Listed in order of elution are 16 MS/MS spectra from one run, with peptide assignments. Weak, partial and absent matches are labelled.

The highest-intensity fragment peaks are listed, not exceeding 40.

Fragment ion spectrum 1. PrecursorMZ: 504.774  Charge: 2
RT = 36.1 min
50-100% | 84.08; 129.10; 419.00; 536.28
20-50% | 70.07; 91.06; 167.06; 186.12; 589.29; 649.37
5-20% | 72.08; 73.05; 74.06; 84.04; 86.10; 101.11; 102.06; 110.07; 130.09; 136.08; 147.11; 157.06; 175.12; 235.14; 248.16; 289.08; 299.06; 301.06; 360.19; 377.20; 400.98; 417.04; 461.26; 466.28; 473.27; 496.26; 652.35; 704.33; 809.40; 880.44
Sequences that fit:
- KADFAVETK (90%)
Peak annotations:
imm(V)	72.08
imm(T)	74.06
imm(E-H2O)	84.04
imm(K-NH3)	84.08
a1	101.11
imm(E)	102.06
y1-H2O	129.10
y1-NH3	130.09
y1	147.11
y2	248.16
y3	377.20
precursor-NH3^2+	496.26
y7	809.40
y8	880.44
Likely interfering peptide: SSGKLPYTR, 2+, precursor 504.78. Ions: y1 175.12, b4 360.19, b5 473.27, y4 536.28, y5 649.37

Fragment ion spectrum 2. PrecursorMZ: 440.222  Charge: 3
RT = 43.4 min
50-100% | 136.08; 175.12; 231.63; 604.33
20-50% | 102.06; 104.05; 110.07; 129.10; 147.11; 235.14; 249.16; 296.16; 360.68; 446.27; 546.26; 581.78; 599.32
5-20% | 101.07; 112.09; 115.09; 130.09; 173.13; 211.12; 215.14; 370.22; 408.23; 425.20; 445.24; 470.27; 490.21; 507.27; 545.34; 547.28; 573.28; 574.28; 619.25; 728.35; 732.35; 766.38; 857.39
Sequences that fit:
- ARLEEEEMRR (99%)
Peak annotations:
imm(E)	102.06
imm(M)	104.05
imm(R-NH3)	112.09
y1	175.12
b2-NH3	211.12
y3^2+	231.63
y4^2+	296.16
y5^2+	360.68
y6^2+	425.20
y3-NH3	445.24
b4	470.27
y8^2+	546.26
y4-NH3	574.28
b5	599.32
b6	728.35
b7	857.39

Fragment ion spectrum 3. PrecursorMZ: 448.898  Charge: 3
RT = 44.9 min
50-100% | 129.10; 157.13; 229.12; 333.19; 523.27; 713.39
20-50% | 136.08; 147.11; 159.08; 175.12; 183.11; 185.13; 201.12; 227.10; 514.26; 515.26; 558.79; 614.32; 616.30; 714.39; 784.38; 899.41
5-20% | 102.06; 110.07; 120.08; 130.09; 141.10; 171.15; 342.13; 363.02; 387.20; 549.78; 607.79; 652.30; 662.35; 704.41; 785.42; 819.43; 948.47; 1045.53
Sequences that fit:
- LDAPEDKKDWK (99%)
Peak annotations:
imm(E)	102.06
y1-H2O	129.10
y1-NH3	130.09
y1	147.11
a2	201.12
int. PE	227.10
b2	229.12
y2	333.19
int. PED	342.13
y8-H2O^2+	514.26
y8^2+	523.27
y9-H2O^2+	549.78
y9^2+	558.79
y10-NH3^2+	607.79
y10^2+	616.30
y5	704.41
y6	819.43
y7	948.47
y8	1045.53
Likely interfering peptide: AIVVQPDR, 2+, precursor 449.26. Ions: y1 175.12, b2 185.13, y3 387.20, y4 515.26, y5 614.32, y6 713.39

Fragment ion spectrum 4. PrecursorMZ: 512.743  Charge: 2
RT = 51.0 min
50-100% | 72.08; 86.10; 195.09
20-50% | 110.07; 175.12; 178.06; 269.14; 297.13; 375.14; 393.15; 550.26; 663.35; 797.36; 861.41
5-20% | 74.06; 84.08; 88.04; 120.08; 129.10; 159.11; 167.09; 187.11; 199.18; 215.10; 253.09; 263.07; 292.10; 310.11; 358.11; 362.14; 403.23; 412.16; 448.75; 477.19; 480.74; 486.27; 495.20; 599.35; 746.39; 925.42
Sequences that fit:
- VDM[+15.9949]LM[+15.9949]VER (99%)
Peak annotations:
imm(V)	72.08
imm(L/I)	86.10
imm(D)	88.04
y1	175.12
a2	187.11
b2	215.10
b3	362.14
y3	403.23
precursor-CH4SO^2+	480.74
y4-CH4SO	486.27
y4	550.26
y5-CH4SO	599.35
y5	663.35
y6-CH4SO	746.39
y7-CH4SO	861.41
y7	925.42

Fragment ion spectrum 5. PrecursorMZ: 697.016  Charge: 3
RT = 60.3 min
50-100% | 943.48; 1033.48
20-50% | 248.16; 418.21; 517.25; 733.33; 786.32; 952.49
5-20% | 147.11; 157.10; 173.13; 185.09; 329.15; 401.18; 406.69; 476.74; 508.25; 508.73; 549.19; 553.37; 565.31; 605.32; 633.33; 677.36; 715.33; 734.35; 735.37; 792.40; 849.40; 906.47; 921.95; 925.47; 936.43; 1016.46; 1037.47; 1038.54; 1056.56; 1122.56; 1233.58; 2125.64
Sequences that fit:
- [+42.0106]-ASSSEKTPLIPSDEKNDTK (90%)
Peak annotations:
y1	147.11
int. PS-CO	157.10
int. PS	185.09
y2	248.16
b8-H2O^2+	406.69
y9-H2O^2+	508.25
y9-NH3^2+	508.73
y9^2+	517.25
y5	605.32
b7-H2O	715.33
b7	733.33
b14-NH3^2+	734.35
y7	849.40
b9-H2O	925.47
y8	936.43
b9	943.48
y9-NH3	1016.46
y9	1033.48
b10-H2O	1038.54
b10	1056.56

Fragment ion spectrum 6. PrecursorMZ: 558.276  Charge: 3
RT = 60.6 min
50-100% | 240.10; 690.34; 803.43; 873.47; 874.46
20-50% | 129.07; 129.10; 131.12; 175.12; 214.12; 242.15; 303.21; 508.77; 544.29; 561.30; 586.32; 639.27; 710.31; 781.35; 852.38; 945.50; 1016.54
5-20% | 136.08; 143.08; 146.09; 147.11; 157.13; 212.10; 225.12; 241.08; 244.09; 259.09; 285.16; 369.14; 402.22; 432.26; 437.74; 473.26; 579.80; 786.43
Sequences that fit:
- QQEEAAAAAIEEEKR (99%)
Peak annotations:
int. AA	143.08
y1	175.12
int. AAA	214.12
b2-NH3	240.10
int. EE-H2O	241.08
int. EE	259.09
int. AAAA	285.16
y2	303.21
b3-NH3	369.14
y6^2+	402.22
y3	432.26
y7^2+	437.74
y8^2+	473.26
y9^2+	508.77
y10^2+	544.29
y4	561.30
y11^2+	579.80
b6-H2O	639.27
y5	690.34
b7-H2O	710.31
b8-H2O	781.35
y6	803.43
b9-H2O	852.38
y7	874.46
y8	945.50
y9	1016.54

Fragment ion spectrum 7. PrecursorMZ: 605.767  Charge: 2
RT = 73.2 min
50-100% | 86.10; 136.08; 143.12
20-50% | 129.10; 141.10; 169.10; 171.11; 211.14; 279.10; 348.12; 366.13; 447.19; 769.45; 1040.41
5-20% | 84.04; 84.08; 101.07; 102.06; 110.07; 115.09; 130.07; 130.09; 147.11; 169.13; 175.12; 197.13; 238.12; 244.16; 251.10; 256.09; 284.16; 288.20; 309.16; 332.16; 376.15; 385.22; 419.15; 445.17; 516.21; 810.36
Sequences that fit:
- GIDDSSYYYK (90%)
Peak annotations:
imm(K-NH3)	84.08
imm(L/I)	86.10
y1-H2O	129.10
y1-NH3	130.09
imm(Y)	136.08
a2	143.12
y1	147.11
b2	171.11
y6	810.36
y8	1040.41

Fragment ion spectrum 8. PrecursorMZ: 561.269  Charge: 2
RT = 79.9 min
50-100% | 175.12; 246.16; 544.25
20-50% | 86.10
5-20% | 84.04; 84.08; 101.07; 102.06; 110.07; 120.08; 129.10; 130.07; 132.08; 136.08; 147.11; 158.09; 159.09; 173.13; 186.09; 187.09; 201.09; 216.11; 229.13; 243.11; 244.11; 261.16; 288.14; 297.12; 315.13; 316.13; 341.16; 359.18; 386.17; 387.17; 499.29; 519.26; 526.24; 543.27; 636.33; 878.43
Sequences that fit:
- GWNQFEVNK (90%)
Peak annotations:
imm(E-H2O)	84.04
imm(K-NH3)	84.08
imm(Q)	101.07
imm(E)	102.06
imm(F)	120.08
y1-H2O	129.10
y1	147.11
imm(W)	159.09
a2	216.11
b2	244.11
y2	261.16
y5	636.33
y7	878.43

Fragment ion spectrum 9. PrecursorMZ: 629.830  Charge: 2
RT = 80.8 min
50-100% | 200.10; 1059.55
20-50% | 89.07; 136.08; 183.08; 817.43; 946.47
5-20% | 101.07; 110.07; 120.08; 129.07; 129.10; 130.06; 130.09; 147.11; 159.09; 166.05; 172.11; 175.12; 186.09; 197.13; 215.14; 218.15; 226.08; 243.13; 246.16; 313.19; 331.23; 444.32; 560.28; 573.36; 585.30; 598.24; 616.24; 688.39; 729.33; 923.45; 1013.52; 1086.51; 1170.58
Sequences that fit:
- AQLEEDELLAK (99%)
Peak annotations:
imm(Q)	101.07
y1-H2O	129.10
y1-NH3	130.09
y1	147.11
a2	172.11
b2-NH3	183.08
b2	200.10
int. LE-CO	215.14
y2	218.15
int. LE	243.13
b3	313.19
y3	331.23
y4	444.32
y5	573.36
y10-H2O^2+	585.30
y6	688.39
y7	817.43
y8	946.47
y9	1059.55

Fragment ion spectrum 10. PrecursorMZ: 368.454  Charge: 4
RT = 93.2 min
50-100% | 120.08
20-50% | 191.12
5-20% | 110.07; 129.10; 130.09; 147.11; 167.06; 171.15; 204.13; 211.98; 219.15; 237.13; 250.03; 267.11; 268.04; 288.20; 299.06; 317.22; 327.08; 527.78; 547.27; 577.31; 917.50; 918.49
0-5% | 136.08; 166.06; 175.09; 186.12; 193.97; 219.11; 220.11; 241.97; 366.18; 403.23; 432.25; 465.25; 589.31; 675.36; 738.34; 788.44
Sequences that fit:
- AFVVHELKDDLGK (99%)
Peak annotations:
imm(H)	110.07
imm(F)	120.08
y1-H2O	129.10
y1-NH3	130.09
y1	147.11
y2-H2O	186.12
a2	191.12
y2	204.13
b2	219.11
int. VH	237.13
int. HE	267.11
y3	317.22
int. VHE	366.18
y4	432.25
int. VVHE	465.25
y9^2+	527.78
y5	547.27
y10^2+	577.31
y6	675.36
y7	788.44
y8	917.50

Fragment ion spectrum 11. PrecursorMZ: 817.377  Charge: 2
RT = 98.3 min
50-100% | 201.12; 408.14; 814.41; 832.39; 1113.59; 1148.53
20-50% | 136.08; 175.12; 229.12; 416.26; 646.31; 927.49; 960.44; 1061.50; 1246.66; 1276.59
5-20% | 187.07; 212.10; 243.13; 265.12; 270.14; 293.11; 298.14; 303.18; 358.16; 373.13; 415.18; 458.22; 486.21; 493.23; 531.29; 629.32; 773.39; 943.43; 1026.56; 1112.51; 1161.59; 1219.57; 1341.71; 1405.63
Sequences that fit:
- DIEGASTQWDDIQR (99%)
Peak annotations:
y1	175.12
int. EG	187.07
a2	201.12
b2	229.12
int. IE	243.13
y2	303.18
b3	358.16
b4	415.18
y3	416.26
a5	458.22
b5	486.21
y4	531.29
y5	646.31
y6	832.39
y7-NH3	943.43
y7	960.44
y8	1061.50
y9	1148.53
y10	1219.57
y11	1276.59
y12	1405.63
Likely interfering peptide: YEDISVLGQRPVEE, 2+, precursor 817.41. Ions: b2 293.11, b3 408.14, y5 629.32, y7 814.41, y8 927.49, y9 1026.56, y10 1113.59, b10 1161.59, y12 1341.71

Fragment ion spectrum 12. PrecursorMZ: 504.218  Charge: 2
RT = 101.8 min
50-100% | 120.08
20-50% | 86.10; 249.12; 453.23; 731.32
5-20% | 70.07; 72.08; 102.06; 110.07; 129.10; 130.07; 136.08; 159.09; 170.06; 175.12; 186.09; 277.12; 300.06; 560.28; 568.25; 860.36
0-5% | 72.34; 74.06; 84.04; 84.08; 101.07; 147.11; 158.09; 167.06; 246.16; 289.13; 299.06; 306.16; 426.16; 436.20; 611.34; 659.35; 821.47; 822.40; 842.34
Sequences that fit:
- FEYDFMR (99%)
Peak annotations:
imm(E-H2O)	84.04
imm(E)	102.06
imm(F)	120.08
imm(Y)	136.08
y1-NH3	158.09
y1	175.12
a2	249.12
b2	277.12
y2-NH3	289.13
y2	306.16
int. YDF	426.16
y3-NH3	436.20
y3	453.23
y4	568.25
y5	731.32
y6-H2O	842.34
y6	860.36

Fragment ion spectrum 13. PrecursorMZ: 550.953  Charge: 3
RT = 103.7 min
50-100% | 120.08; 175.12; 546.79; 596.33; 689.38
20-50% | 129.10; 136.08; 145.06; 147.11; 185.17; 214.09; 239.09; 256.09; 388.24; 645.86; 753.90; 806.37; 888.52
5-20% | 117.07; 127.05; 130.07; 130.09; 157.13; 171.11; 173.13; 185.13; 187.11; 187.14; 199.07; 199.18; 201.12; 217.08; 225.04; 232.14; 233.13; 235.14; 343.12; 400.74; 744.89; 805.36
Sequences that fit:
- GSESVVYEAILDGRR (99%)
Peak annotations:
a2	117.07
b2-H2O	127.05
imm(Y)	136.08
b2	145.06
int. AI-CO	157.13
y1	175.12
int. AI	185.13
int. SV	187.11
int. SE-H2O	199.07
int. SE	217.08
b3-H2O	256.09
b4-H2O	343.12
y3	388.24
y7^2+	400.74
y9^2+	546.79
y10^2+	596.33
y11^2+	645.86
y12^2+	689.38
y13-H2O^2+	744.89
y13^2+	753.90

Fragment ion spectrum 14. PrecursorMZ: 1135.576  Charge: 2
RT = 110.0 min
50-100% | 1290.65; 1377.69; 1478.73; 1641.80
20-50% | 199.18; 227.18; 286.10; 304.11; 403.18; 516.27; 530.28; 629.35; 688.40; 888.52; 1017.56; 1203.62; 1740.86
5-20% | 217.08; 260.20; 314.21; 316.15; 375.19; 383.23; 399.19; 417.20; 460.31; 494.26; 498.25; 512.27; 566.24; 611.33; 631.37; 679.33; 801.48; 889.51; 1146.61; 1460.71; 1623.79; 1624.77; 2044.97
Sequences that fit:
- IISSEVYTSSGEESLGGNSLLK (99%)
Peak annotations:
a2	199.18
int. SE	217.08
b2	227.18
y2	260.20
int. SSE-H2O	286.10
int. SSE	304.11
b3	314.21
int. SEV	316.15
b4-H2O	383.23
int. SSEV	403.18
int. ISSE	417.20
y4	460.31
b5-H2O	512.27
b5	530.28
b6-H2O	611.33
b6	629.35
y6	631.37
y7	688.40
y8	801.48
y9	888.52
y10	1017.56
y11	1146.61
y12	1203.62
y13	1290.65
y14	1377.69
y15-H2O	1460.71
y15	1478.73
y16-H2O	1623.79
y16-NH3	1624.77
y16	1641.80
y17	1740.86

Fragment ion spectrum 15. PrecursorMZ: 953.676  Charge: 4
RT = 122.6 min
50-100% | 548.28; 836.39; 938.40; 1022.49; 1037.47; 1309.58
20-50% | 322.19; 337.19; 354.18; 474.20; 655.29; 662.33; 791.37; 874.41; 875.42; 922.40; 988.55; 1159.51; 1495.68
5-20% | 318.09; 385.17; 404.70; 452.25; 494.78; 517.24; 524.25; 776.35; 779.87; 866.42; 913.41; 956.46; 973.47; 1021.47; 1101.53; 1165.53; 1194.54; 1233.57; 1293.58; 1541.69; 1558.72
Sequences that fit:
- SVPTGSHEGGLPNFDPQQYMQTM[+15.9949]QQVM[+15.9949]ENPEFR (55%)
- SVPTGSHEGGLPNFDPQQYM[+15.9949]QTMQQVM[+15.9949]ENPEFR (35%)
Same sequence; the site is what is uncertain.
Peak annotations for the first candidate:
y2	322.19
int. PQQ	354.18
int. PNFD	474.20
int. PQQY	517.24
y4	548.28
y5	662.33
y6	791.37
y7	938.40
y8-CH4SO	973.47
b11	1022.49
y8	1037.47
b12-H2O	1101.53
y9	1165.53
b13	1233.57
y10	1293.58
b15	1495.68
y12	1541.69

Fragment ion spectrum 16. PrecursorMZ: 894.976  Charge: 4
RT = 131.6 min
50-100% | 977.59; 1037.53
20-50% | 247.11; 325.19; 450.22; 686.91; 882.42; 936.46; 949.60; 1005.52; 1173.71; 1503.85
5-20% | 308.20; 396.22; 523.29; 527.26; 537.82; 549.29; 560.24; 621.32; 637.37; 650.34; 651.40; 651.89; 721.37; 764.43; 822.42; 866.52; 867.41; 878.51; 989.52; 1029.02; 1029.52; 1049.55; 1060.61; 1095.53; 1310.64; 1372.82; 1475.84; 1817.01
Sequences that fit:
- GLLVRPQGGVPVQAMPPLSQLQNM[+15.9949]INTATVSSEK (90%)
Peak annotations:
int. PPL	308.20
int. PVQ	325.19
int. PVQA	396.22
y4	450.22
int. PPLSQ	523.29
int. PVQAM	527.26
b11^2+	537.82
y5	549.29
y6	650.34
b14^2+	686.91
y7	721.37
y8	822.42
y9	936.46
a10	949.60
b10	977.59
y19-CH4SO^2+	1005.52
y19-NH3^2+	1029.02
y19-NH3^2+ 13C	1029.52
y19^2+	1037.53
y10	1049.55
b12	1173.71
y12	1310.64
a15	1475.84
b15	1503.85

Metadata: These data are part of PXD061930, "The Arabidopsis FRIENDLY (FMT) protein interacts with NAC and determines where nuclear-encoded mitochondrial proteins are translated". The sample comes from Arabidopsis thaliana. Sample details: material: seedlings; time: 8 days growth, 6 h biotin labelling; medium: liquid medium; extract: streptavidin-purified biotinylated proteins, on-bead trypsin digest. Digested with trypsin. The mass spectrometer was Q Exactive Plus.